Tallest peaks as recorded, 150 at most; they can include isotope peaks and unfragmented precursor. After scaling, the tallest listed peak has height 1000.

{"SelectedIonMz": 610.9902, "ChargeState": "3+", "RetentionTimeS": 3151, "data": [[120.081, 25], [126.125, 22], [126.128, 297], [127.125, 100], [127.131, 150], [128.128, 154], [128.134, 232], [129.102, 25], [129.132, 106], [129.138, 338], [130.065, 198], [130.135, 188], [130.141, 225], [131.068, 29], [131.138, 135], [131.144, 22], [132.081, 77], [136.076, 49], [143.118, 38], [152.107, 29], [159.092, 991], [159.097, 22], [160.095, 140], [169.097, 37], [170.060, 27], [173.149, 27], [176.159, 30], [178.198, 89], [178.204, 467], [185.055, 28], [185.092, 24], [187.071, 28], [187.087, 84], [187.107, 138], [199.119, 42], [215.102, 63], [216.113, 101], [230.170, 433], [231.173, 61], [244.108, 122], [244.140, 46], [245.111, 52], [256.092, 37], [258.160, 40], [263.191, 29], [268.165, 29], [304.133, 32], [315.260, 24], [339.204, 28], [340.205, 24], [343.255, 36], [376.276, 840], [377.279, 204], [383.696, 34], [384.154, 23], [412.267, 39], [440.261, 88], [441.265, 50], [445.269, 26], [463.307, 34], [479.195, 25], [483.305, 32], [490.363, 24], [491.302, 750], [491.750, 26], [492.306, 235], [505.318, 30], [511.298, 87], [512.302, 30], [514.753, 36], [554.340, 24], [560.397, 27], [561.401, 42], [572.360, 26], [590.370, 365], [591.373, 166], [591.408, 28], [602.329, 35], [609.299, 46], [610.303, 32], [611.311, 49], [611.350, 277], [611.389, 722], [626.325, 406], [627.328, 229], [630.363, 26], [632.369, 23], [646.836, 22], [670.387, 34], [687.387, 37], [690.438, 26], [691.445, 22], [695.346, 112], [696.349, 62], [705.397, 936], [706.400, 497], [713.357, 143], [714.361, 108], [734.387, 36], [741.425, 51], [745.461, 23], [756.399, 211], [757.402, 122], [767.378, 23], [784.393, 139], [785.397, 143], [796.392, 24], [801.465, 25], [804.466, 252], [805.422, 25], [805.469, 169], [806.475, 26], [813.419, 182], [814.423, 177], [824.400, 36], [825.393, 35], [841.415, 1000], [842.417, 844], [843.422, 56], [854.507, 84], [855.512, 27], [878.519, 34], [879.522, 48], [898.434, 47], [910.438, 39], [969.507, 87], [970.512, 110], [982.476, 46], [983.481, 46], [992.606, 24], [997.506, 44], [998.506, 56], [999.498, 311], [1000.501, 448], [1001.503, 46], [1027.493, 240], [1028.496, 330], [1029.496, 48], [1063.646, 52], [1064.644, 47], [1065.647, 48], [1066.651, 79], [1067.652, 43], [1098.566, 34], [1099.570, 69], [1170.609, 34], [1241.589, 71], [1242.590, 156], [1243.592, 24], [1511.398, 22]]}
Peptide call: RSPVADSAGWVDVDK(tmt)
Estimated probability: 0.99
Monoisotopic mass: 1829.9475 Da
Intensity explained: 70%
Source protein: Sulfide:quinone oxidoreductase, mitochondrial (Sqor, Q9R112)
Position in protein: 306-320
Organism: Mus musculus
Observed mass: 1829.949 Da
Order taken from the database: R1-S2, P3-V4
Labelled peaks: y1 at 376.276, y2 at 491.302, y3 at 590.370, y4 at 705.397, y5 at 804.466, b2 at 244.140, b4 at 440.261, b5 at 511.298, b6 at 626.325, b7 at 713.357, b8 at 784.393, b9 at 841.415, b10 at 1027.493, b12 at 1241.589, y3-H2O at 572.360, y4-H2O at 687.387, b6-NH3 at 609.299, b7-H2O at 695.346, b8-H2O++ at 383.696, a4 at 412.267, a5 at 483.305, a8 at 756.399, a9 at 813.419, a10 at 999.498, int(SP) at 185.092, int(AD) at 187.071, int(VD-CO) at 187.107, int(VD) at 215.102, int(GW-CO) at 216.113, int(GW) at 244.108, int(PVA) at 268.165, Imm-W at 159.092, whole tag at 230.170, tag reporter at 126.125, tag reporter at 126.128, tag reporter at 127.125, tag reporter at 127.131, tag reporter at 128.128, tag reporter at 128.134, tag reporter at 129.132, tag reporter at 129.138, tag reporter at 130.135, tag reporter at 130.141, tag reporter at 131.138, tag reporter at 131.144, Imm-W 13C at 160.095, whole tag 13C at 231.173, y1 13C at 377.279, b4 13C at 441.265, y2 13C at 492.306, b5 13C at 512.302, y3 13C at 591.373, b6-NH3 13C at 610.303, b6 13C at 627.328, b7-H2O 13C at 696.349, y4 13C at 706.400, b7 13C at 714.361, a8 13C at 757.402, y5 13C at 805.469, y5 13C2 at 806.475, a9 13C at 814.423, b9 13C at 842.417, b9 13C2 at 843.422

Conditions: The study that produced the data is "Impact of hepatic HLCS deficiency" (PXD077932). Species of origin: Mus musculus. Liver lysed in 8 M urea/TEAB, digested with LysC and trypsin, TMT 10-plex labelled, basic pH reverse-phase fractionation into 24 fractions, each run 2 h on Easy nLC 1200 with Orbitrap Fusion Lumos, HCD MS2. The enzyme used for digestion was trypsin. The instrument was Orbitrap Fusion Lumos, and the fragmentation method was HCD.